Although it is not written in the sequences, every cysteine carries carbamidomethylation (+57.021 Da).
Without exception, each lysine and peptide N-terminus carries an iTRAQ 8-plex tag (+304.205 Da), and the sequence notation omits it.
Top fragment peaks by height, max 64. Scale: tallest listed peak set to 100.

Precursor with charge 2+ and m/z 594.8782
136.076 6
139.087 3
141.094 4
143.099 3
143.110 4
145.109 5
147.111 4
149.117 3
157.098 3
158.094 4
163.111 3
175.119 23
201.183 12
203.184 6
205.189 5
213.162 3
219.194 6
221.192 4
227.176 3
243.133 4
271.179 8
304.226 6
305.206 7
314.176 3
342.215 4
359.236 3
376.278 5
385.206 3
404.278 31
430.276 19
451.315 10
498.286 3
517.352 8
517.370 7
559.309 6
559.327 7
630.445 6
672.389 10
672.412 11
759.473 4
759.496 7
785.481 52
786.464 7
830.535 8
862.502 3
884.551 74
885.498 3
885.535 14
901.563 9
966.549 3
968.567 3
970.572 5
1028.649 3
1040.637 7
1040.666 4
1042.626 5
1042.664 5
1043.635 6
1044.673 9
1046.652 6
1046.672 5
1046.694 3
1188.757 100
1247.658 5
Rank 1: VLLEAAIR (firm)
Elemental formula: C47[13C]7H97N14[15N]O14 | Monoisotopic mass: 1187.7545 Da | Protein: Iron-responsive element-binding protein 1 (ACO1, A0ABI7X6T6) | Position in protein: 41-48 | Order not fixed by the main ion series: none
Marked peaks:
y1+	175.119
y3+	359.236
y4+	430.276
y5+	559.327
y6+	672.412
y7+	785.481
b1+	404.278
b2+	517.370
b3+	630.445
b4+	759.496
b5+	830.535
b6+	901.563
y1-NH3+	158.094
y2-NH3+	271.179
y3-NH3+	342.215
precursor+	1188.757
int(LEAA)	385.206

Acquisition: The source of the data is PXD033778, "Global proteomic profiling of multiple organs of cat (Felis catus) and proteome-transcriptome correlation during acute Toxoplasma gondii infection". Sample: Felis catus. Recorded for this sample: time: 7 days post-infection. Protein cleavage by trypsin. The mass spectrometer used for acquisition was TripleTOF 5600.